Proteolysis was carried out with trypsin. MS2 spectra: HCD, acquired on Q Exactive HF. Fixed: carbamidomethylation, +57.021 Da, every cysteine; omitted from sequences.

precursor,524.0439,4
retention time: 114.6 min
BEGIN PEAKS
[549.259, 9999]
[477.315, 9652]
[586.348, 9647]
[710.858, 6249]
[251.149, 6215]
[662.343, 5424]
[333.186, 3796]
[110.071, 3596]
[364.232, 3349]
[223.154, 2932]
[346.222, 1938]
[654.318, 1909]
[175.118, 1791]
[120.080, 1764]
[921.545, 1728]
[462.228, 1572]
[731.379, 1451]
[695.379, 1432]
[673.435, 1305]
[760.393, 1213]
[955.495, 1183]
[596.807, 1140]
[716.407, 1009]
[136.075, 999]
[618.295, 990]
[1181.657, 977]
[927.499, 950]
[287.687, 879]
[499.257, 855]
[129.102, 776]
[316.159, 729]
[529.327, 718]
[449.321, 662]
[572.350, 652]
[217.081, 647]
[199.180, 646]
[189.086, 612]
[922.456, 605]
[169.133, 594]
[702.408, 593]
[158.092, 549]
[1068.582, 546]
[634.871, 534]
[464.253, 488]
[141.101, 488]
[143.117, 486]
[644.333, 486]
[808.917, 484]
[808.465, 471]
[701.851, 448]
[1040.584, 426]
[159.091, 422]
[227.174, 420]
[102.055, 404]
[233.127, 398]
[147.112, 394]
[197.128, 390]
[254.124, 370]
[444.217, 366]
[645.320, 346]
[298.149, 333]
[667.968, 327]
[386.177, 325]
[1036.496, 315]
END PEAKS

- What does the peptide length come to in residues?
  Residue count: 18.

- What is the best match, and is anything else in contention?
  HLLLPVIDRNPYLSEGTR
Certainty: 99%

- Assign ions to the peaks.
  102.055 -> Imm-E, 110.071 -> Imm-H, 136.075 -> Imm-Y, 158.092 -> y1-NH3, 169.133 -> internal PV-CO, 175.118 -> y1, 189.086 -> internal SE-CO, 197.128 -> internal PV, 199.180 -> internal LL-CO, 217.081 -> internal SE, 223.154 -> a2, 227.174 -> internal LL, 251.149 -> b2, 287.687 -> b5++, 316.159 -> y3-NH3, 333.186 -> y3, 346.222 -> b3-H2O, 364.232 -> b3, 386.177 -> internal DRN, 444.217 -> y4-H2O, 449.321 -> a4, 462.228 -> y4, 477.315 -> b4, 499.257 -> internal IDRN, 529.327 -> b9++, 549.259 -> y5, 586.348 -> b10++, 596.807 -> y10++, 634.871 -> b11++, 644.333 -> y6-H2O, 645.320 -> y6-NH3, 654.318 -> y11++, 662.343 -> y6, 673.435 -> b6, 695.379 -> internal PVIDRN, 701.851 -> y12-H2O++, 710.858 -> y12++, 716.407 -> b12++, 760.393 -> y13++, 808.917 -> y14++, 922.456 -> y8, 1036.496 -> y9

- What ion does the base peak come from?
  Peak at m/z 549.259, assigned y5: the last 5 residues (SEGTR), charge 1+.

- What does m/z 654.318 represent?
  The ion at m/z 654.318 is y11++, corresponding to the last 11 residues (DRNPYLSEGTR), charge 2+.